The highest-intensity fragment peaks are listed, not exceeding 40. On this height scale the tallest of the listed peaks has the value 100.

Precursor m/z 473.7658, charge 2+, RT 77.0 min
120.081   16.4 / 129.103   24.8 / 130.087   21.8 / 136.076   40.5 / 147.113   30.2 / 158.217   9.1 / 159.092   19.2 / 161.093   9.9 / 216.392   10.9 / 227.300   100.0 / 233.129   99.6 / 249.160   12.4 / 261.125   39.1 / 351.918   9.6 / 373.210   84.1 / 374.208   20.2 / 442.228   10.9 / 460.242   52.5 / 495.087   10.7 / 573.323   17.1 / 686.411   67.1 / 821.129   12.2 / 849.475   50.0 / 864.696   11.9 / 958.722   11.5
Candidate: PYLISPEK [99%]
Modifications: none; Elemental formula: C45H71N9O13; Precursor error: -0.1 ppm; Intensity explained: 70%; Bond coverage: 6 of 7; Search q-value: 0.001; Measured neutral mass: 945.517 Da; Cleavage: one end was not made by the enzyme; Order not fixed by the main ion series: P6-E7
Marked peaks:
120.081   16.4 = unknown / 129.103   24.8 = y1-H2O / 130.087   21.8 = y1-NH3 / 136.076   40.5 = immonium Y / 147.113   30.2 = y1 / 158.217   9.1 = unknown / 159.092   19.2 = unknown / 161.093   9.9 = unknown / 216.392   10.9 = unknown / 227.300   100.0 = unknown / 233.129   99.6 = a2 / 249.160   12.4 = unknown / 261.125   39.1 = b2 / 351.918   9.6 = unknown / 373.210   84.1 = y3 / 374.208   20.2 = b3 / 442.228   10.9 = y4-H2O / 460.242   52.5 = y4 / 495.087   10.7 = unknown / 573.323   17.1 = y5 / 686.411   67.1 = y6 / 821.129   12.2 = unknown / 849.475   50.0 = y7 / 864.696   11.9 = unknown / 958.722   11.5 = unknown

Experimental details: The sample was prepared from Arabidopsis thaliana. The sample: strain: Col-0; material: seedlings, 7-day-old; extract: streptavidin pull-down of biotinylated proteins, on-bead trypsin digest. Protease: trypsin. Instrument: Orbitrap Exploris 480, HCD.